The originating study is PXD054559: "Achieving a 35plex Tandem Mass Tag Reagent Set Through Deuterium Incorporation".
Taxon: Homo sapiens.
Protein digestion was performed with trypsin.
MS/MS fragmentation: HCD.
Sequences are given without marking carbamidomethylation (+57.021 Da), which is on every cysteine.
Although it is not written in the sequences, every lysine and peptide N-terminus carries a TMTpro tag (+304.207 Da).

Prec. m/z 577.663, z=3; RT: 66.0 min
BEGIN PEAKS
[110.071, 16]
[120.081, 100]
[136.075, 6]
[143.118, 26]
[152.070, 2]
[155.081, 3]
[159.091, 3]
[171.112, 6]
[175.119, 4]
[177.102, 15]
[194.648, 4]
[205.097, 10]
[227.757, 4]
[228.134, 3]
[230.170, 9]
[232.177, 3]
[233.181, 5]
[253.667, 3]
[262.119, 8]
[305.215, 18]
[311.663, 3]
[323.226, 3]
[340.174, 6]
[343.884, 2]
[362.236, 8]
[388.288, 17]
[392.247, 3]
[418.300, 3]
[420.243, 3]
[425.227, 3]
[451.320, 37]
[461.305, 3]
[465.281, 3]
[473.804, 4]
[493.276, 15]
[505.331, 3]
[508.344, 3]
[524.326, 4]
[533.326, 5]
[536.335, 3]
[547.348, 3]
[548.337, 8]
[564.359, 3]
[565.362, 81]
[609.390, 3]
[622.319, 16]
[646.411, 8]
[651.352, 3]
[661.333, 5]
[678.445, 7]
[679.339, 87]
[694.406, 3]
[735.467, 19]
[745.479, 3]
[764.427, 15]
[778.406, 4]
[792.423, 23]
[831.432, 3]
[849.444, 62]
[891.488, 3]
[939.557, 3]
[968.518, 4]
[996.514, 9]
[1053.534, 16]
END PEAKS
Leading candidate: GMEGIGFGINK, 0.99
PTMs: only the fixed ones; Molecular formula: C65[13C]14H129N15[15N]4O21S; Monoisotopic mass: 1729.9682 Da; Matched intensity: 79%; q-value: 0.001; Protein's organism: Homo sapiens; Precursor neutral mass: 1729.967 Da; Peptide ends: one end was not made by the enzyme; Stretches of unproven order: none
Marked peaks: 120.081 [immonium F], 143.118 [int(GI-CO)], 171.112 [int(GI)], 177.102 [int(GF-CO)], 205.097 [int(GF)], 228.134 [int(IN)], 262.119 [int(GFG)], 305.215 [whole tag], 362.236 [b(1)], 451.320 [y(1)], 465.281 [a(2)], 493.276 [b(2)], 547.348 [y(2)-H2O], 548.337 [y(2)-NH3], 565.362 [y(2)], 622.319 [b(3)], 661.333 [b(4)-H2O], 678.445 [y(3)], 679.339 [b(4)], 735.467 [y(4)], 764.427 [a(5)], 792.423 [b(5)], 831.432 [b(6)-H2O], 849.444 [b(6)], 939.557 [y(6)], 968.518 [a(7)], 996.514 [b(7)], 1053.534 [b(8)]